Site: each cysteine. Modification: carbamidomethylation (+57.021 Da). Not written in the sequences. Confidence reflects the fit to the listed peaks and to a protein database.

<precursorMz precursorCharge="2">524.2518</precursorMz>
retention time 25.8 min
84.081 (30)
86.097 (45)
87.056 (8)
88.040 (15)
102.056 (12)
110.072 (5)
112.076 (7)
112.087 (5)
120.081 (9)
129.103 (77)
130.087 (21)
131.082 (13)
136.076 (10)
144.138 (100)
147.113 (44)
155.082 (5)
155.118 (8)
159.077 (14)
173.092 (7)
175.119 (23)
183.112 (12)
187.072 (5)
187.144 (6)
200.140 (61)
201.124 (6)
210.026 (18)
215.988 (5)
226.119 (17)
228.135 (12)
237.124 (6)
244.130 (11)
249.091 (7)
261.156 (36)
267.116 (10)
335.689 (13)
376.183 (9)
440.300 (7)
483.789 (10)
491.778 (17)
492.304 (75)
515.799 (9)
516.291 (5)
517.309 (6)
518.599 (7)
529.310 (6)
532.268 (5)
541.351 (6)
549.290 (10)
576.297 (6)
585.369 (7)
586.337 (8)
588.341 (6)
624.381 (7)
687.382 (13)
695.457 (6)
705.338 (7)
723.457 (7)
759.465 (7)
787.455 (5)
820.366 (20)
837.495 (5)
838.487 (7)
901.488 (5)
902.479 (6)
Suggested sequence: NLDETVDNK (very strong)
PTMs: none; Molecular formula: C42H70N12O19; Intensity explained: 42%; Bonds covered: 6 of 8; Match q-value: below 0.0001; Precursor neutral mass: 1046.489 Da; Stretches of unproven order: N1-L2, T5-V6
Peak labels:
K-NH3 immonium 84.081
L/I immonium 86.097
a1 87.056
D immonium 88.040
E immonium 102.056
y1-H2O 129.103
y1-NH3 130.087
y1 147.113
a2 200.140
b2 228.135
y2-NH3 244.130
y2 261.156
y3 376.183
y5 576.297
y6 705.338
y7 820.366

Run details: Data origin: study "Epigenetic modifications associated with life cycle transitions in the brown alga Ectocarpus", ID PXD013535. Derived from Ectocarpus siliculosus. Sample details: strain: Ec32; material: histones from isolated nuclei; extract: acid-extracted histones, SDS-PAGE gel band, protease digest. Enzymatic digestion was performed using trypsin. Mass spectrometer: Q Exactive HF-X. Fragmentation method: HCD.